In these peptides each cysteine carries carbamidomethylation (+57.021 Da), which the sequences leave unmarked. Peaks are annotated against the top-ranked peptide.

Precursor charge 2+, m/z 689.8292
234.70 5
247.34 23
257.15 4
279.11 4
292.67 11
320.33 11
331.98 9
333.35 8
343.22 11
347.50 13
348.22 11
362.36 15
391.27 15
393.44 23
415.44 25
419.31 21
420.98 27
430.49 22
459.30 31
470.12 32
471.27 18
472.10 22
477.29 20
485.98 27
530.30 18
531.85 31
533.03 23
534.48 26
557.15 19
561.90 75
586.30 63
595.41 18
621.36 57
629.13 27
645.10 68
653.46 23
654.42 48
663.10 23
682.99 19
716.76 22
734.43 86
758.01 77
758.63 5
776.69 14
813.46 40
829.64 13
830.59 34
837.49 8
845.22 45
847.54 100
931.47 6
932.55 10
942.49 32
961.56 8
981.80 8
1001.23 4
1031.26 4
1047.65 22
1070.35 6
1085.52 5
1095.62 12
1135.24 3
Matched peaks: 331.98 = y3 +GQK | 419.31 = y4 +S | 621.36 = y6 +SD | 734.43 = y7 +L | 847.54 = y8 +I | 348.22 = b3 +[+27.9949]-M[+15.9949]DG | 645.10 = b6 +AII | 845.22 = b8 +LS | 257.15 = y2-H2O | 1070.35 = y11-H2O
Rank 1: [+27.9949]-M[+15.9949]DGAIILSDSGQK
Match probability: 85%
Mods: formylation on the N-terminus and oxidation on M1
Calculated mass: 1377.6446 Da
Precursor error: -0.5 ppm
Intensity explained: 27%
Backbone bonds with an ion: 7 of 12
Taxon: Bacillus subtilis
Observed mass: 1377.644 Da
Order not fixed by the main ion series: M1-G3, A4-I5, G11-K13

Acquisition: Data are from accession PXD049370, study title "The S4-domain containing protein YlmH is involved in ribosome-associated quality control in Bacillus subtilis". Sampled organism(s): Bacillus subtilis subsp. subtilis str. 168. The sample: strain: 168; material: cells; medium: LB; extract: anti-FLAG affinity pull-down, in-gel tryptic digest. Protease: trypsin. The instrument in this experiment was Q Exactive Plus. The fragment scans are low resolution (about ±0.5 m/z).